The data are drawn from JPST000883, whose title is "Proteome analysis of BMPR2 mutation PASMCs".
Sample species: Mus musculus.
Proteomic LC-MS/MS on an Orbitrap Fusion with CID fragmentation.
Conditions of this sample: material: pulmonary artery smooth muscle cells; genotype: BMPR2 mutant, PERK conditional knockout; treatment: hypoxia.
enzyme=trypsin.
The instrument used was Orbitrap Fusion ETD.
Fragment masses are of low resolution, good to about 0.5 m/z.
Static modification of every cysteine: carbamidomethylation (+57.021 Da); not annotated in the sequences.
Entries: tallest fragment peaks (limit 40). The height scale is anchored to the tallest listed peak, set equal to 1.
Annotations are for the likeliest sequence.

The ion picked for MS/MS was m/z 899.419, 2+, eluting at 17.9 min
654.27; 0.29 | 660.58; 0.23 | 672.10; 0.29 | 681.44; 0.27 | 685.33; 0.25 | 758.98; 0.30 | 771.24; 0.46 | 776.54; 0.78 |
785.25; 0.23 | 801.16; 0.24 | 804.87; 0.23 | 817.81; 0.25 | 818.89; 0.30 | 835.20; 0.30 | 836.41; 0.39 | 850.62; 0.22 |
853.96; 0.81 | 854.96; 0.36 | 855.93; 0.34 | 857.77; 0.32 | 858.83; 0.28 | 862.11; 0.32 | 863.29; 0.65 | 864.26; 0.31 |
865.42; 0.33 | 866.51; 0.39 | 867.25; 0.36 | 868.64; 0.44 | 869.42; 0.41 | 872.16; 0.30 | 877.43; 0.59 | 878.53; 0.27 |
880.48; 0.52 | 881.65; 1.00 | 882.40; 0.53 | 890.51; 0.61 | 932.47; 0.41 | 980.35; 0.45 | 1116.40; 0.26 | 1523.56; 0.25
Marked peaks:
ion	m/z
y7	866.51
y9 +HL	1116.40
y13^2	776.54
b8	932.47
b13	1523.56
b7-H2O	801.16
a6	654.27
parent-H2O^2	890.51
Likeliest peptide: MDTCSSHLNNSIYKK, probability 0.90
Formula: C74H120N22O26S2 | Explained intensity: 21% | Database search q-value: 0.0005 | Protein's organism: Mus musculus | Neutral mass: 1796.823 Da